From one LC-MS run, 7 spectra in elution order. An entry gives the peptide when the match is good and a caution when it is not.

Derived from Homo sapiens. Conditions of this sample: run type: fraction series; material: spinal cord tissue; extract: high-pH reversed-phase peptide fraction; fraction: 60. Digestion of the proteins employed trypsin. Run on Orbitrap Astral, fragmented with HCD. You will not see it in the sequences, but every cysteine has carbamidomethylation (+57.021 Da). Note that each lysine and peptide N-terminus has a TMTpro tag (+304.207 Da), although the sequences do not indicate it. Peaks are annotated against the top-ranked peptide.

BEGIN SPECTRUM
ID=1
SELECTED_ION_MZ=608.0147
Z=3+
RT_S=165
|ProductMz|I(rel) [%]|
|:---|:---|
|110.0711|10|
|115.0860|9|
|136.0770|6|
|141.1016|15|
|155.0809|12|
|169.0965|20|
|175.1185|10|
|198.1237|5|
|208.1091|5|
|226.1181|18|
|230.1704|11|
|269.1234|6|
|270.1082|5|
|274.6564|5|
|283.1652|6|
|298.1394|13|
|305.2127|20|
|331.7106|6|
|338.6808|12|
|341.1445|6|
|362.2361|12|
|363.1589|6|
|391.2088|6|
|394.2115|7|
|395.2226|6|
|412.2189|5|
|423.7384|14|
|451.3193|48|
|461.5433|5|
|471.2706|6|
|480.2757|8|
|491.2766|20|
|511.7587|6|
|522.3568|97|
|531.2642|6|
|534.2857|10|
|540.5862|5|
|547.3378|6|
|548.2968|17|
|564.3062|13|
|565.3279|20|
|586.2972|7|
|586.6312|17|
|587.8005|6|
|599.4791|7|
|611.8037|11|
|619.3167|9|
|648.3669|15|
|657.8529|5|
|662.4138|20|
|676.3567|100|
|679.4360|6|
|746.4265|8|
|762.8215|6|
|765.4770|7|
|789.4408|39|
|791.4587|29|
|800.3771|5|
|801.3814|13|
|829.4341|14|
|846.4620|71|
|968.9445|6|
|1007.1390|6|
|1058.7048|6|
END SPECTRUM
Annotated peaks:
141.1016 internal PA-CO
155.0809 internal GP
169.0965 internal PA
226.1181 internal GPA
298.1394 internal PAE
305.2127 intact tag
362.2361 b1
451.3193 y1
491.2766 b2
522.3568 y2
548.2968 b3
648.3669 a4
676.3567 b4
789.4408 b5
829.4341 b6-NH3
846.4620 b6
Sequence: GEGQLGPAERAK at M+1
Probability: 90%
Runners-up: none
Chemical formula: C66[13C]14H135N19[15N]4O24
Calculated mass: 1820.0401 Da
Source protein: Elongation factor 2 (EEF2, P13639)
Taxon: Homo sapiens
Precursor neutral mass: 1821.022 Da (M+1 peak)

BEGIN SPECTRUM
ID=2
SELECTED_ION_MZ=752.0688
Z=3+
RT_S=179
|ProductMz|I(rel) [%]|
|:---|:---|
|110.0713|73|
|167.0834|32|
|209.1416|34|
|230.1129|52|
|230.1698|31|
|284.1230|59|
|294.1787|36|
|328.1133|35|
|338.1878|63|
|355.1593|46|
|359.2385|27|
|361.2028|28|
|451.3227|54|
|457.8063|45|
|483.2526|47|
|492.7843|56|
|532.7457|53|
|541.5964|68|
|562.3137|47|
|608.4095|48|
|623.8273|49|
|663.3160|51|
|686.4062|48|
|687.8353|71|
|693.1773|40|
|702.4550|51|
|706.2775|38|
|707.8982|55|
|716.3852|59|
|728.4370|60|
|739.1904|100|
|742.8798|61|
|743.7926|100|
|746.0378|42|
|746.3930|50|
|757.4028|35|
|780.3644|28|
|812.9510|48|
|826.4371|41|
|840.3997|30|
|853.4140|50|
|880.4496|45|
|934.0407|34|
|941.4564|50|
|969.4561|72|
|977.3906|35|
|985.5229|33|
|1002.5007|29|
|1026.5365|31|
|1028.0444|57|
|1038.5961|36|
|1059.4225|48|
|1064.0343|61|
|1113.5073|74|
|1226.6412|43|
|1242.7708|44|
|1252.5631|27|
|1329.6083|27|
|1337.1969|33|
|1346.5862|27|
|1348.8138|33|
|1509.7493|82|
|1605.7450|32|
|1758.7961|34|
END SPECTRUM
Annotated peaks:
110.0713 H immonium
451.3227 y1
562.3137 b2
608.4095 y2
707.8982 y10 2+
728.4370 y3-NH3
746.3930 precursor-NH3 3+
840.3997 b4
941.4564 a5
969.4561 b5
1113.5073 b7
1509.7493 b11
Sequence: QEYDESGPSIVHR(cit)K
Probability: 90%
Runners-up: none
Chemical formula: C86[13C]14H158N22[15N]4O32
Calculated mass: 2253.1887 Da
Precursor error: -1.8 ppm
Precursor neutral mass: 2253.185 Da

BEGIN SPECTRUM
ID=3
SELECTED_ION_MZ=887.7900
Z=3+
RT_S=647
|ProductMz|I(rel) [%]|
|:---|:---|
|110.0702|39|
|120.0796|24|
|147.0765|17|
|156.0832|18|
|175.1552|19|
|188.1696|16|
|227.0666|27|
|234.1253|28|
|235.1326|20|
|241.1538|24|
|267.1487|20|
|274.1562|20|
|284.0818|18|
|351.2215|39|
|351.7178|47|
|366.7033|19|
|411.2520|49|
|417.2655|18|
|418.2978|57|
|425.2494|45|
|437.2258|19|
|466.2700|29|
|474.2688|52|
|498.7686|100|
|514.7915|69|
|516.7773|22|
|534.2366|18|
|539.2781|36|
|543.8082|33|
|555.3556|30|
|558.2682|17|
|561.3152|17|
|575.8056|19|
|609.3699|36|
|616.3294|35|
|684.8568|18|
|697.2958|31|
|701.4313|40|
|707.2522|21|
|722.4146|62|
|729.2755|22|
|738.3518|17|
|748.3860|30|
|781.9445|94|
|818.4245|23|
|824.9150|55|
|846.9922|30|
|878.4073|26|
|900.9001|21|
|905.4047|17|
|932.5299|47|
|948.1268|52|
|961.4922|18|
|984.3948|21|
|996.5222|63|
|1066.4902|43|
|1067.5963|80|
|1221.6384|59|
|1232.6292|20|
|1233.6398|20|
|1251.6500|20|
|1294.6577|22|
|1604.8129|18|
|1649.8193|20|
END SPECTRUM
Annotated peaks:
110.0702 H immonium
120.0796 F immonium
351.7178 b3 2+
418.2978 b1
425.2494 b4 2+
498.7686 b5 2+
555.3556 b2
575.8056 b7 2+
684.8568 b9 2+
824.9150 y15-NH3 2+
878.4073 y7-NH3
932.5299 b5-CH4SO
996.5222 b5
1066.4902 y9-NH3
Sequence: LHFFM(ox)PGFAPLTSRGSQ(deam)QYR
Probability: 30%
Runners-up: LHFFM(ox)PGFAPLTSRGSQQ(deam)YR (25%)
Precursor neutral mass: 2660.348 Da

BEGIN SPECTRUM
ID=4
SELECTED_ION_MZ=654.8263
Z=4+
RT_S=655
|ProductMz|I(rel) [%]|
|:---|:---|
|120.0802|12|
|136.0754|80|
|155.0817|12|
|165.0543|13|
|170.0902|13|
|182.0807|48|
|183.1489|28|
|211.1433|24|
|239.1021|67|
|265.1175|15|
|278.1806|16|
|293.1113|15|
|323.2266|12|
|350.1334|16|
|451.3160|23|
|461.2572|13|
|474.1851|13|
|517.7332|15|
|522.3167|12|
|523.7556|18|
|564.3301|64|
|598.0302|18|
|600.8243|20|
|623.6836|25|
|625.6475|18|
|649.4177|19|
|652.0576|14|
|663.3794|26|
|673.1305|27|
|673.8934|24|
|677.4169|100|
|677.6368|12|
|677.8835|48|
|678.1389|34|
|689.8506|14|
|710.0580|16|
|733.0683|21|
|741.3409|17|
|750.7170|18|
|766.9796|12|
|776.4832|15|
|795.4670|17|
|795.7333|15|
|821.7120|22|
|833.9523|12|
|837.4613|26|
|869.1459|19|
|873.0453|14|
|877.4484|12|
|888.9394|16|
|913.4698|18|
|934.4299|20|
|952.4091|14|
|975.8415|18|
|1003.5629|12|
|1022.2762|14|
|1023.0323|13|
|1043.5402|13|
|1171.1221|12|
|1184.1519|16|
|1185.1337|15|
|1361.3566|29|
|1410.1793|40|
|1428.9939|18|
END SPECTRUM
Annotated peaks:
136.0754 Y immonium
182.0807 y1
239.1021 y2
350.1334 y3-H2O
564.3301 b3
649.4177 a4
677.4169 b4
741.3409 y6
776.4832 b5
888.9394 b15 2+
1043.5402 b18 2+
Sequence: TTGIVMDSGDGVTHTVPIYEGY
Probability: 90%
Runners-up: none
Chemical formula: C109[13C]7H179N25[15N]2O39S
Calculated mass: 2615.2750 Da
Precursor error: +0.4 ppm
Precursor neutral mass: 2615.276 Da

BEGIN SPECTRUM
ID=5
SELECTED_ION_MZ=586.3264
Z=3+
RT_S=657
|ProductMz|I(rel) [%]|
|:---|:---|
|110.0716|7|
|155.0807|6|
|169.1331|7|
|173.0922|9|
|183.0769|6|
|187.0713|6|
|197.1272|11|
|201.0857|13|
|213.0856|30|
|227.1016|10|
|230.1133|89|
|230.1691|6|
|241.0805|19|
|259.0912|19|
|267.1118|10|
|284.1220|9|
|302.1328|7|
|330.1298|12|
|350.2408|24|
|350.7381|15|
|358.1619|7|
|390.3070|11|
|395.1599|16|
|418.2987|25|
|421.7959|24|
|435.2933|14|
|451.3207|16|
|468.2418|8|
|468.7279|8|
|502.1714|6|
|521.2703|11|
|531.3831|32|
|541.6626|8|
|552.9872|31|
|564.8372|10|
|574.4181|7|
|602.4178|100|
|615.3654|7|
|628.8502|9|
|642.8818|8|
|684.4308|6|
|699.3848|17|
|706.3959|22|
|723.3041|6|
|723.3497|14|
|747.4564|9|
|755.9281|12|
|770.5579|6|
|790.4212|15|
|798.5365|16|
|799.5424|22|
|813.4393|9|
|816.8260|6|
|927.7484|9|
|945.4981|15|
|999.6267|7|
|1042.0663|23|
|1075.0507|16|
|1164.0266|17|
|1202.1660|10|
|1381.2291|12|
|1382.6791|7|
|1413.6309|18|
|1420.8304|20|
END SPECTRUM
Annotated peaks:
213.0856 y2-NH3
230.1133 y2
284.1220 internal EAT-H2O
302.1328 internal EAT
330.1298 internal AEE
390.3070 a1
418.2987 b1
531.3831 b2
574.4181 a3
602.4178 b3
798.5365 b5
Sequence: LIAPVAEEEATVPN
Probability: 85%
Runners-up: none
Chemical formula: C72[13C]7H130N16[15N]2O26
Calculated mass: 1755.9579 Da
Precursor error: -0.3 ppm
Source protein: L-lactate dehydrogenase B chain (LDHB, P07195)
Taxon: Homo sapiens
Precursor neutral mass: 1755.957 Da

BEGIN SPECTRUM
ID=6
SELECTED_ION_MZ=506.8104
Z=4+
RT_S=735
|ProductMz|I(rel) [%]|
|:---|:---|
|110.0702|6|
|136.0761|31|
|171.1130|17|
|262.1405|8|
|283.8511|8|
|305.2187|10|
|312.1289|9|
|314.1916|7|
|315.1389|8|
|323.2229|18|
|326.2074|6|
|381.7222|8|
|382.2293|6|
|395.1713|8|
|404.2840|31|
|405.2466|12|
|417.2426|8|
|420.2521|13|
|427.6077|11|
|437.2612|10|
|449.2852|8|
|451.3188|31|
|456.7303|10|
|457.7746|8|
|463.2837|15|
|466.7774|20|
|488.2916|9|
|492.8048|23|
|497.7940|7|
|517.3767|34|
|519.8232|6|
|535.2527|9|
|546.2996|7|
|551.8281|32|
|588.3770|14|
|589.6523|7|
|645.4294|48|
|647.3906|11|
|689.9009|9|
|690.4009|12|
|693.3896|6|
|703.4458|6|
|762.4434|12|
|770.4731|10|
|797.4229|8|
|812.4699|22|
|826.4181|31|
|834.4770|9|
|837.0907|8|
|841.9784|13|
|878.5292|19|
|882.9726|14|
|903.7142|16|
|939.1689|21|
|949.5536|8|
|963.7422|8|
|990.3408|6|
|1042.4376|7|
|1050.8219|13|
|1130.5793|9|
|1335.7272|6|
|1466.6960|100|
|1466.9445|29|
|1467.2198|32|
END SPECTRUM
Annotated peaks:
110.0702 H immonium
136.0761 Y immonium
312.1289 internal SSH
381.7222 y4 2+
404.2840 b1
417.2426 y5 2+
451.3188 y1
457.7746 y6-H2O 2+
466.7774 y6 2+
551.8281 y8 2+
588.3770 y2
645.4294 b3
689.9009 y10 2+
690.4009 y10 2+ isotope
762.4434 y4
Sequence: VIQYLAVVASSHK at M+1
Probability: 99%
Runners-up: none
Chemical formula: C81[13C]14H157N19[15N]4O24
Calculated mass: 2022.2123 Da
Source protein: Myosin-11 (MYH11, P35749)
Taxon: Homo sapiens
Precursor neutral mass: 2023.212 Da (M+1 peak)

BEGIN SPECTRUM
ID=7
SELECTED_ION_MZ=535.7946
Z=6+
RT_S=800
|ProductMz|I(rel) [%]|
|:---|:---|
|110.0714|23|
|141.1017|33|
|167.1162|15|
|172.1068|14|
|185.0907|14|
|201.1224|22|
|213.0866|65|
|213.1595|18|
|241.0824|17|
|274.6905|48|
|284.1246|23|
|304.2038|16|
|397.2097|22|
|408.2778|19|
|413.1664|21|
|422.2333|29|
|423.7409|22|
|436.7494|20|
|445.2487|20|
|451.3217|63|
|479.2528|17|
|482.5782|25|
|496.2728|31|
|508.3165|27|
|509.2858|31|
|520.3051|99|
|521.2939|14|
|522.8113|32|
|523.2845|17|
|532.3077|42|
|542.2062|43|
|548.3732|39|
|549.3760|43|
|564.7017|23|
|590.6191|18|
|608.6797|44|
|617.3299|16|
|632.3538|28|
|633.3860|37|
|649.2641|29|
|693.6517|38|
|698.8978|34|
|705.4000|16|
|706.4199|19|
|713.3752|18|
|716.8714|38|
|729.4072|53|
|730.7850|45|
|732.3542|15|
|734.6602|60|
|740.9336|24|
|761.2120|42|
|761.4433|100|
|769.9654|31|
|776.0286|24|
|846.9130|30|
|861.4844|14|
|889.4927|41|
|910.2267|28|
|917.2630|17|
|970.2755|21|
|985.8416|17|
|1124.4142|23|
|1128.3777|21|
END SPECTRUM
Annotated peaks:
274.6905 y2 2+
284.1246 internal PGE
397.2097 internal PDIA
413.1664 internal PGEE
445.2487 y5 2+
451.3217 y1
520.3051 b3
542.2062 internal PGEEE
548.3732 y2
549.3760 y2 isotope
633.3860 b4
698.8978 y10 2+
761.4433 b5
889.4927 y5
Sequence: GTGLQPGEEELPDIAPPLVTPDEPK at M+2
Probability: 90%
Runners-up: none
Chemical formula: C131[13C]14H233N29[15N]4O47
Calculated mass: 3206.7208 Da
Source protein: Ubiquitin carboxyl-terminal hydrolase 5 (USP5, P45974)
Taxon: Homo sapiens
Precursor neutral mass: 3208.724 Da (M+2 peak)